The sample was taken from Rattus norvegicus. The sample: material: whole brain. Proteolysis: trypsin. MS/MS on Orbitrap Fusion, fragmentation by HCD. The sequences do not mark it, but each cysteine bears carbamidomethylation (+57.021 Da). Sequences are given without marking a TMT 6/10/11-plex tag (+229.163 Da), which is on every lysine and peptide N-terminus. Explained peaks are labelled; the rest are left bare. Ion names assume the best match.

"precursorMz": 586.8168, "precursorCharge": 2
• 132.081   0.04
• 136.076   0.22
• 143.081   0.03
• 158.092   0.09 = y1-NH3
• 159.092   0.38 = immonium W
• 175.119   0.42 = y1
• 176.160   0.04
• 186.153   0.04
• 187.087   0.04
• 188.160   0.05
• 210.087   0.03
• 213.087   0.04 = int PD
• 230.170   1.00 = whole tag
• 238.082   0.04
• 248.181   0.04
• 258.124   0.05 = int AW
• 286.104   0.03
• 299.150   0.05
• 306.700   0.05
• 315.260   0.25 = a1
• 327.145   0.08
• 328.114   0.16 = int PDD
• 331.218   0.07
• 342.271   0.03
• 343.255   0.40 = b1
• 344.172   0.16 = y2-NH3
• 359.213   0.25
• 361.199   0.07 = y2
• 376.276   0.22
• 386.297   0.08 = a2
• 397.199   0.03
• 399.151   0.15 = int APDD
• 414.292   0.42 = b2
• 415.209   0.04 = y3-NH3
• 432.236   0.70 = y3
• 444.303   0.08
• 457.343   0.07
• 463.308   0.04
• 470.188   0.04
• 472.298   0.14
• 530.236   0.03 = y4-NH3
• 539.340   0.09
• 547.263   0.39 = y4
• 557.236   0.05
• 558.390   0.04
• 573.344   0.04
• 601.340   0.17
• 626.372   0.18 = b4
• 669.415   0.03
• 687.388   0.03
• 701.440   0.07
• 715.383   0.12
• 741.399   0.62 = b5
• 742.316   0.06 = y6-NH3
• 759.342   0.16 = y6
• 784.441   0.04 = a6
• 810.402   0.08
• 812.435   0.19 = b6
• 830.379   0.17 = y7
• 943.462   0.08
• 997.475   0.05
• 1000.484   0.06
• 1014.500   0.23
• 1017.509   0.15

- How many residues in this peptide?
  A total of 8 residues.

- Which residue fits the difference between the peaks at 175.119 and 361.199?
  With a residue mass of 186.079, tryptophan (W) matches the gap of 186.080.

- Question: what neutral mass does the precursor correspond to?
  1171.619 Da = 2 × (m/z − 1.00728).

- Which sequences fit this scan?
  LAPDDAWR - confident